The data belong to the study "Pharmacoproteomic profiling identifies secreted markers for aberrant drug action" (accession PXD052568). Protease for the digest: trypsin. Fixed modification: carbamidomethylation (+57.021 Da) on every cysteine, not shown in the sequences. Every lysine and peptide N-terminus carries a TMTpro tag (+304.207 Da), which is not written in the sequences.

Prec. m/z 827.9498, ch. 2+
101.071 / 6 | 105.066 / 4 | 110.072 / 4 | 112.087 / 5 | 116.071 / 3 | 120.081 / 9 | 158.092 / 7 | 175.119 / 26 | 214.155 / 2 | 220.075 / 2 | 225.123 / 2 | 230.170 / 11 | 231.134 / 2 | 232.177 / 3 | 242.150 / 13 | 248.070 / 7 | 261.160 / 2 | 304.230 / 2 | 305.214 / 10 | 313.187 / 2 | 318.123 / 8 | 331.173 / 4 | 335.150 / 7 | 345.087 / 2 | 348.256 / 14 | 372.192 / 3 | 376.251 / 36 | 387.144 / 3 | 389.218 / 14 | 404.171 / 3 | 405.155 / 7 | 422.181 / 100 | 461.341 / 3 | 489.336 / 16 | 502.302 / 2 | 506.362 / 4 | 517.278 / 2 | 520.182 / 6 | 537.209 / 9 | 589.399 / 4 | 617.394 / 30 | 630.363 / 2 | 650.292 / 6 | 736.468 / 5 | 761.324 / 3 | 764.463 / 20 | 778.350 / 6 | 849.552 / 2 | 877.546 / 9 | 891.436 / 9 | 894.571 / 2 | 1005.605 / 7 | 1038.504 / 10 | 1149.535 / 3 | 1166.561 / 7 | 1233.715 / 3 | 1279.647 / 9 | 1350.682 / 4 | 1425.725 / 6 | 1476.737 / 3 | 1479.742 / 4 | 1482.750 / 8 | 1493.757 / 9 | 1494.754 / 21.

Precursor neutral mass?
A neutral mass of 1653.885 Da follows from (m/z − 1.00728) × 2.

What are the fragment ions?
{"175.119": "y1", "335.150": "y2", "422.181": "y3", "537.209": "y4", "650.292": "y5", "778.350": "y6", "891.436": "y7", "1038.504": "y8", "1166.561": "y9", "1279.647": "y10", "376.251": "b1", "489.336": "b2", "617.394": "b3", "764.463": "b4", "877.546": "b5", "1005.605": "b6", "1233.715": "b8", "158.092": "y1-NH3", "318.123": "y2-NH3", "404.171": "y3-H2O", "405.155": "y3-NH3", "520.182": "y4-NH3", "761.324": "y6-NH3", "1149.535": "y9-NH3", "348.256": "a1", "461.341": "a2", "589.399": "a3", "736.468": "a4", "849.552": "a5", "214.155": "internal-LQ-CO", "220.075": "internal-SC-CO", "242.150": "internal-LQ", "248.070": "internal-SC", "261.160": "internal-FL", "389.218": "internal-LQF", "502.302": "internal-LQFL", "517.278": "internal-QFLQ", "101.071": "imm(Q)", "112.087": "imm(R-NH3)", "120.081": "imm(F)", "305.214": "whole tag"}

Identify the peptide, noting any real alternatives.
{"ALQFLQIDSCR": "99%"}

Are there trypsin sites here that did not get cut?
There are none.

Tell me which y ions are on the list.
y1, y2, y3, y4, y5, y6, y7, y8, y9 and y10.

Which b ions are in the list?
b1, b2, b3, b4, b5, b6 and b8.

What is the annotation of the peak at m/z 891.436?
The peak at m/z 891.436 comes from y7, that is, the last 7 residues (LQIDSCR), charge 1+.